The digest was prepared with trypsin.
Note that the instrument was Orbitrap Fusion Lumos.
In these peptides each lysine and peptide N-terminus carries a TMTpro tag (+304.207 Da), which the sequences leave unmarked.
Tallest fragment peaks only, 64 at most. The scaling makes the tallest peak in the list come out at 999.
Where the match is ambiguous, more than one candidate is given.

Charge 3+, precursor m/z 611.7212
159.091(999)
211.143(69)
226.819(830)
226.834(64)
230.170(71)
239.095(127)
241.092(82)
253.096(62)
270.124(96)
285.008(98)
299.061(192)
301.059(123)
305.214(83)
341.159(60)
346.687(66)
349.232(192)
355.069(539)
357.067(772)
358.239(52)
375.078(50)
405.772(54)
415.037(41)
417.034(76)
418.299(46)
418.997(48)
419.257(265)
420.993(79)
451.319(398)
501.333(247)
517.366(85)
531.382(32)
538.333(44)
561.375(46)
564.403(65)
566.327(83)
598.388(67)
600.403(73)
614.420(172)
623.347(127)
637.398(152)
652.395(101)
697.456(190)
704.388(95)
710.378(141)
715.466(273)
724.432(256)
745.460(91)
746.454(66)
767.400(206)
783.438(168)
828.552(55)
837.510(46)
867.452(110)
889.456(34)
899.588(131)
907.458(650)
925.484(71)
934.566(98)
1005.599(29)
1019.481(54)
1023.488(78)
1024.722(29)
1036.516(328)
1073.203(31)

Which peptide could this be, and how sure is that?
PVITIAPLSWK (0.99)

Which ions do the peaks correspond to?
y1 = 451.319, y2 = 637.398, y3 = 724.432, y4 = 837.510, y4 2+ = 419.257, y5 = 934.566, y6 = 1005.599, b2 = 501.333, b3 = 614.420, b4 = 715.466, b5 = 828.552, b6 = 899.588, b4-H2O = 697.456, imm. W = 159.091, tag ion = 305.214

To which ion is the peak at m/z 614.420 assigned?
The peak at m/z 614.420 comes from b3, that is, the first 3 residues (PVI), charge 1+.